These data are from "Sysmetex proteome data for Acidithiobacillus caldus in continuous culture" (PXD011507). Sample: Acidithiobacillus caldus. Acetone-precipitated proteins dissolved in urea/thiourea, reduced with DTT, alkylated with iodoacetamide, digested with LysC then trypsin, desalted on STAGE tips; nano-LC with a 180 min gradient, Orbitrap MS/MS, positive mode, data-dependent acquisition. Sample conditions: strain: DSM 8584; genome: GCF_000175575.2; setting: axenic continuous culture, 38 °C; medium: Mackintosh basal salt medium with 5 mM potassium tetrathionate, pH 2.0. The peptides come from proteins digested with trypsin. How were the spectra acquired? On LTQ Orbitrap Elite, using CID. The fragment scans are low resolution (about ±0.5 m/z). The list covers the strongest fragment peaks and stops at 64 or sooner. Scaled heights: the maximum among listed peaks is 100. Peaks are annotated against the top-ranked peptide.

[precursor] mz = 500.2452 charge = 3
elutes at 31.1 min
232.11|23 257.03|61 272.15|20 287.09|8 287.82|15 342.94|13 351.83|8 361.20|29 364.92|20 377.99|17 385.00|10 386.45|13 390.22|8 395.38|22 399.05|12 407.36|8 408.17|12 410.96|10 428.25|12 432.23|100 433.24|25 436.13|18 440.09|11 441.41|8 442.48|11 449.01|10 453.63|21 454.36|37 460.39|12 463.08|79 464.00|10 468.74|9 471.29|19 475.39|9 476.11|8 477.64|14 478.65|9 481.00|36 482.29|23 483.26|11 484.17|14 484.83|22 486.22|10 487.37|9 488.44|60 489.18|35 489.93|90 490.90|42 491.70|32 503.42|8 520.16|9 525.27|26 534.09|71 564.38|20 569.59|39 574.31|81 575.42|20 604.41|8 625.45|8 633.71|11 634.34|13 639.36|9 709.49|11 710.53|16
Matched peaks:
y2 +GR: 232.11
y3 +E: 361.20
y4 +A: 432.23
y6 +AA: 574.31
y7²⁺ +Q: 351.83
y8²⁺ +S: 395.38
b6: 639.36
b9²⁺ +ASQ: 463.08
b11²⁺ +AA: 534.09
b12²⁺ +A: 569.59
b13²⁺ +E: 634.34
y5-NH3: 486.22
b8-H2O²⁺: 390.22
b9-H2O²⁺: 454.36
b10-H2O²⁺: 489.93
y4+i: 433.24
y6+i: 575.42
Rank 1: AN[+0.9840]HAMIASQAAAEGR
Certainty: 65%
Alternatives: ANHAMIASQ[+0.9840]AAAEGR (confidence 10%)